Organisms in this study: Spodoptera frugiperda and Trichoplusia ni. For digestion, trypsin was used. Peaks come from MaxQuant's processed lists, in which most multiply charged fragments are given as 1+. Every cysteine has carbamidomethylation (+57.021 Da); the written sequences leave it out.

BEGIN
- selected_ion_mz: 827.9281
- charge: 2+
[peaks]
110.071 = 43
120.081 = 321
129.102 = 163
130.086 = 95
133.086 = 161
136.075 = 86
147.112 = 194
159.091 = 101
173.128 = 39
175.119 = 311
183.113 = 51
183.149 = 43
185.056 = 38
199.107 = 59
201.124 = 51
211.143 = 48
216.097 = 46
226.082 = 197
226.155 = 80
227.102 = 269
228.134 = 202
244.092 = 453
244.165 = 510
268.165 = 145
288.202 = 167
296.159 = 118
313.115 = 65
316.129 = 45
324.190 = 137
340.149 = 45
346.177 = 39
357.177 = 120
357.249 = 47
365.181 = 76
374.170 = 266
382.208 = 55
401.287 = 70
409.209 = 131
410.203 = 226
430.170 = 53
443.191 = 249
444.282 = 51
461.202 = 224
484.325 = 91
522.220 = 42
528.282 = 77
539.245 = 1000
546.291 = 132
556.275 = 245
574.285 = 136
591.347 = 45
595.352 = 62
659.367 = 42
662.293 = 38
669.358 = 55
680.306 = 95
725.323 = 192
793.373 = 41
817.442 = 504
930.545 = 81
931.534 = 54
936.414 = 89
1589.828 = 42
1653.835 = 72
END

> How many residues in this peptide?
It has 14 residues.

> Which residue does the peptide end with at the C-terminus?
K = lysine.

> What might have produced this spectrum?
- (pyro)-QAINEWLPEFSIPK | confident

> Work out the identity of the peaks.
ion	m/z
b5	539.245
y2	244.165
y7	817.442
internal NE	244.092
immonium F	120.081
internal PE	227.102
internal PEF	374.170
b4	410.203
internal PEFS	461.202
internal IN	228.134
internal NE-H2O	226.082
y1	147.112
b6	725.323
y1-H2O	129.102
a3	268.165
internal PEFSI	574.285
internal INE	357.177
b3	296.159
immonium W	159.091
y1-NH3	130.086
y2-H2O	226.155
internal PE-CO	199.107
a4	382.208
internal NEW	430.170
y4	444.282
internal SI	201.124
internal SI-H2O	183.113
internal LP	211.143
y3	357.249
internal NE-CO	216.097
internal EW	316.129
y5	591.347
internal LP-CO	183.149
b5-NH3	522.220
internal SI-CO	173.128

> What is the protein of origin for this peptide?
protein O-GlcNAcase (LOC118270400, A0A9R0D6G3, Spodoptera frugiperda), residues 336 to 349; number of other genes with the same peptide: 2.

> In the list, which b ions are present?
b3, b4, b5 and b6.